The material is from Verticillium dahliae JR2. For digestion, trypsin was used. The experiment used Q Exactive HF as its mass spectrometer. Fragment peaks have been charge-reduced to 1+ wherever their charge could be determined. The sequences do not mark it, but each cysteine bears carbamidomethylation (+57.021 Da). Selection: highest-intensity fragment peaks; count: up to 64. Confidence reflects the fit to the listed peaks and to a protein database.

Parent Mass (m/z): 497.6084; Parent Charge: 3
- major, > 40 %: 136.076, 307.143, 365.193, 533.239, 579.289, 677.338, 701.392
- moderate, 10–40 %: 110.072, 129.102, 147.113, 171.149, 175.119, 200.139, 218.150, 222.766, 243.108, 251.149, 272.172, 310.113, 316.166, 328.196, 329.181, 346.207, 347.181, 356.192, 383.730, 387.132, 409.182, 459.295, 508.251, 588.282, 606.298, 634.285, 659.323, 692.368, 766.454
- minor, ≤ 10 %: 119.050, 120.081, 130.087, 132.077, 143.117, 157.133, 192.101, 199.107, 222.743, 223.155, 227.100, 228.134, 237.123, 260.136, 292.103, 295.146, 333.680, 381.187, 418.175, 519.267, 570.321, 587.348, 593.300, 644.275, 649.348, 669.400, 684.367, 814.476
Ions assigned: y1 +K (147.113) | y2 +A (218.150) | y3 +Q (346.207) | y4 +I (459.295) | y5 +Q (587.348) | y6 +N (701.392) | y7 +L (814.476) | b2 +HL (251.149) | b3 +N (365.193) | b5 +PG (519.267) | b5++ (260.136) | b6 +S (606.298) | b7 +A (677.338) | y1-H2O (129.102) | y1-NH3 (130.087) | y2-H2O (200.139) | y3-H2O (328.196) | y3-NH3 (329.181) | y5-NH3 (570.321) | y6-NH3 (684.367) | b3-H2O (347.181) | b6-H2O (588.282) | b7-H2O (659.323) | b10-NH3++ (508.251) | a2 (223.155) | internal-LN (228.134) | internal-NQ (243.108) | internal-LNQ (356.192) | H immonium (110.072)
Best match: HLNPGSALNQIQAK, 99%
Mods: none | Molecular formula: C64H107N21O20 | Error: +2.2 ppm | Explained intensity: 49% | Backbone bonds with an ion: 11 of 13 | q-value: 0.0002 | Protein: 3-ketoacyl-CoA thiolase (BJF96_g5580, A0A2J8C2M8) | Taxon: Verticillium dahliae